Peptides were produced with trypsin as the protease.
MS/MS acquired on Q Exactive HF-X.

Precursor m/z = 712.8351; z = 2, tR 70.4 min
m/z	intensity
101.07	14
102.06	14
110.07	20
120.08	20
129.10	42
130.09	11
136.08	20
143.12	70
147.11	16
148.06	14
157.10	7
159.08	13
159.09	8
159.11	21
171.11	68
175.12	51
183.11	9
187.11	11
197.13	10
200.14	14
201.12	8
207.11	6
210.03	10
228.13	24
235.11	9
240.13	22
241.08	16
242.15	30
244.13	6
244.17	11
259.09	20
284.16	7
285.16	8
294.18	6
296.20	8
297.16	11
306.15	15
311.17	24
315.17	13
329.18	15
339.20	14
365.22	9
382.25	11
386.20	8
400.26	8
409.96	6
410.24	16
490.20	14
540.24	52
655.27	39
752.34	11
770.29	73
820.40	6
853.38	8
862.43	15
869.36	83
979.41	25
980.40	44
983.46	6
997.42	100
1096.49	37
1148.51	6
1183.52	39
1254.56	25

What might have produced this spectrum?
{"GIASVQVDDSYDR": "99%"}

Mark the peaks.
{"imm(Q)": 101.07, "imm(Y)": 136.08, "a2+": 143.12, "internal-AS": 159.08, "internal-SV-CO": 159.11, "b2+": 171.11, "y1+": 175.12, "internal-SV": 187.11, "internal-VQ-CO": 200.14, "internal-VQ": 228.13, "b3+": 242.15, "internal-SVQ-H2O": 297.16, "b4-H2O+": 311.17, "internal-SVQ": 315.17, "b4+": 329.18, "internal-ASVQ": 386.20, "b5-H2O+": 410.24, "y4+": 540.24, "y5+": 655.27, "y6+": 770.29, "y7+": 869.36, "y8-H2O+": 979.41, "y8-NH3+": 980.40, "y8+": 997.42, "y9+": 1096.49, "y10+": 1183.52, "y11+": 1254.56}

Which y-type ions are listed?
y1, y4, y5, y6, y7, y8, y9, y10 and y11.

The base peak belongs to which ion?
Peak m/z 997.42 -> y8+: the last 8 residues (QVDDSYDR), charge 1+.

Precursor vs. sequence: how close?
Referenced to the computed m/z of 712.8362, the error is -1.6 ppm.